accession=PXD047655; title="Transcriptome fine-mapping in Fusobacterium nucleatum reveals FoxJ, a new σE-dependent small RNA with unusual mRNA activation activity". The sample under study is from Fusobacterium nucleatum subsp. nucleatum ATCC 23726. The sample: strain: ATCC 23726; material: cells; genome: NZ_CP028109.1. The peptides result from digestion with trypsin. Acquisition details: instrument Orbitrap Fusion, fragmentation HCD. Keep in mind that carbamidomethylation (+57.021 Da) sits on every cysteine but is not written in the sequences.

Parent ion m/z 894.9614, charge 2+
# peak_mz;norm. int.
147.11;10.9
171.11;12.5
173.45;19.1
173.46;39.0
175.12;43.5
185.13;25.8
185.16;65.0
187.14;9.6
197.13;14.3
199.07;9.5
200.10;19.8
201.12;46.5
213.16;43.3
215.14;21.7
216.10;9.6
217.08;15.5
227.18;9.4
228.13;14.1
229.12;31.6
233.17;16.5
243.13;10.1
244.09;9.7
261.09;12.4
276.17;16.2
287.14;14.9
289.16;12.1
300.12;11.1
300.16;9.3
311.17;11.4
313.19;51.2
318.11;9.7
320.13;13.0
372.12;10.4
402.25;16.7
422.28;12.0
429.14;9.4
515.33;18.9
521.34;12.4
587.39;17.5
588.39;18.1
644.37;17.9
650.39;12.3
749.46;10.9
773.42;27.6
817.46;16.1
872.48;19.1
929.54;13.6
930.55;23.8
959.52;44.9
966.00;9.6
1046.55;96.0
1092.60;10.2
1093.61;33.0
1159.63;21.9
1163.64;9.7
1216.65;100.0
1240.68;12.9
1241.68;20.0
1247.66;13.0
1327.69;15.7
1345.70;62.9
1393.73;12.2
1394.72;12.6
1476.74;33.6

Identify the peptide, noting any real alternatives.
IAQMEGLSSVEELLNR [very strong, 99%]

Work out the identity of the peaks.
y11 at 1216.65, y9 at 1046.55, y12 at 1345.70, b3 at 313.19, int(LS) at 201.12, y8 at 959.52, y1 at 175.12, y13 at 1476.74, int(VE) at 229.12, y6 at 773.42, b2 at 185.13, y10 at 1159.63, int(EL-CO) at 215.14, int(AQ) at 200.10, y7 at 872.48, y4 at 515.33, y5 at 644.37, y3 at 402.25, y12-H2O at 1327.69, int(LN) at 228.13, int(GL) at 171.11, int(ME) at 261.09, y2 at 289.16, int(EL) at 243.13, int(MEG) at 318.11, int(LL) at 227.18, int(EGL) at 300.16